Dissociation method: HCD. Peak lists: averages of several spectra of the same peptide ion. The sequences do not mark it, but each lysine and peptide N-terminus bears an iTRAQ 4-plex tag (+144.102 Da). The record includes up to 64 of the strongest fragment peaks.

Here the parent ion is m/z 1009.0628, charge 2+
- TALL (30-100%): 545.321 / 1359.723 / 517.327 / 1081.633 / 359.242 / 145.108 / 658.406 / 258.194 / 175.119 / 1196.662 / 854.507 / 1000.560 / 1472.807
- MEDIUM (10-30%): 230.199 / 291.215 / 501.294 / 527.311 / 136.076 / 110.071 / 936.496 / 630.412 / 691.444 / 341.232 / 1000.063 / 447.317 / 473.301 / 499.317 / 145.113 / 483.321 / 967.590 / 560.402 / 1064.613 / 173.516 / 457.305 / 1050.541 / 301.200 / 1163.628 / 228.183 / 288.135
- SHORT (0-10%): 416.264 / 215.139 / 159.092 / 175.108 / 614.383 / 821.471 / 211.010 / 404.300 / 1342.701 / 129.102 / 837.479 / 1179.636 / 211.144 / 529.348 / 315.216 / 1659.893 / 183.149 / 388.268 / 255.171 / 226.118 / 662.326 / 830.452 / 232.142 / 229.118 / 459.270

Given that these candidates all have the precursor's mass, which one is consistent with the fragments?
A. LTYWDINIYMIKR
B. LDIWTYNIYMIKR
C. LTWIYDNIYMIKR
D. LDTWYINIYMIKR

Candidate C. Count of matched b and y ions: 12 for A, 11 for B, 18 for C and 11 for D.

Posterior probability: 99%
Assigned peaks: 175.119 is y1, 447.317 is y2, 560.402 is y3, 691.444 is y4, 854.507 is y5, 967.590 is y6, 1081.633 is y7, 1196.662 is y8, 1359.723 is y9, 1472.807 is y10, 258.194 is b1, 359.242 is b2, 545.321 is b3, 658.406 is b4, 821.471 is b5, 936.496 is b6, 1050.541 is b7, 1163.628 is b8, 837.479 is y5-NH3, 1064.613 is y7-NH3, 1179.636 is y8-NH3, 1342.701 is y9-NH3, 341.232 is b2-H2O, 527.311 is b3-H2O, 230.199 is a1, 517.327 is a3, 630.412 is a4, 1000.063 is precursor-H2O(2+), 1000.560 is precursor-NH3(2+), 288.135 is internal TW, 136.076 is immonium Y, 159.092 is immonium W, 145.108 is whole tag